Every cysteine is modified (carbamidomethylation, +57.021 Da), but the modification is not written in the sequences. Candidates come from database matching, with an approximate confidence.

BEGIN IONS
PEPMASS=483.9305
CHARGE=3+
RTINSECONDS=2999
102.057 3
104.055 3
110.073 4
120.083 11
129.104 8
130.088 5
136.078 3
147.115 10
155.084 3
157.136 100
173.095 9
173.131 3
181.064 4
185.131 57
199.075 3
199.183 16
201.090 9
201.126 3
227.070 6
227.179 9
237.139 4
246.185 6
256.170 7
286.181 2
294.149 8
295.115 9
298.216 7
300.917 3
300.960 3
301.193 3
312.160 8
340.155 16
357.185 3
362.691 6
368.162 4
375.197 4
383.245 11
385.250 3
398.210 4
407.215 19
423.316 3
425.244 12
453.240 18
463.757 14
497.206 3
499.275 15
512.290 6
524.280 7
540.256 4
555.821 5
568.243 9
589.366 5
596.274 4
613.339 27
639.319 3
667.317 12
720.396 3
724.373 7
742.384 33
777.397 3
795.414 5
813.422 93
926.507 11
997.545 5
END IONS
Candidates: {"[Glu->pyro-Glu]-EDLLAIAETEHVK": "favoured"}
Fragment annotation:
102.057 imm. E
110.073 imm. H
129.104 y1-H2O
130.088 y1-NH3
147.115 y1
157.136 int. LA-CO
173.095 int. AE-CO
185.131 int. LA
199.075 a2
199.183 int. LL-CO
201.090 int. AE
227.070 b2
227.179 int. LL
237.139 int. HV
246.185 y2
256.170 int. AIA
298.216 int. LLA
312.160 a3
340.155 b3
362.691 y6-H2O^2+
368.162 int. TEH
383.245 y3
398.210 y7-H2O^2+
407.215 y7^2+
425.244 a4
453.240 b4
463.757 y8^2+
497.206 int. ETEH
499.275 y9^2+
512.290 y4
524.280 b5
555.821 y10^2+
613.339 y5
724.373 y6-H2O
742.384 y6
795.414 y7-H2O
813.422 y7
926.507 y8
997.545 y9

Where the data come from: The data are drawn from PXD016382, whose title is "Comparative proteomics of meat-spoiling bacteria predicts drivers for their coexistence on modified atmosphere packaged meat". The sample: material: bacterial cells; medium: meat simulation medium; time: exponential growth phase. Cleavage enzyme: trypsin. Which instrument and fragmentation? Q Exactive HF-X and HCD.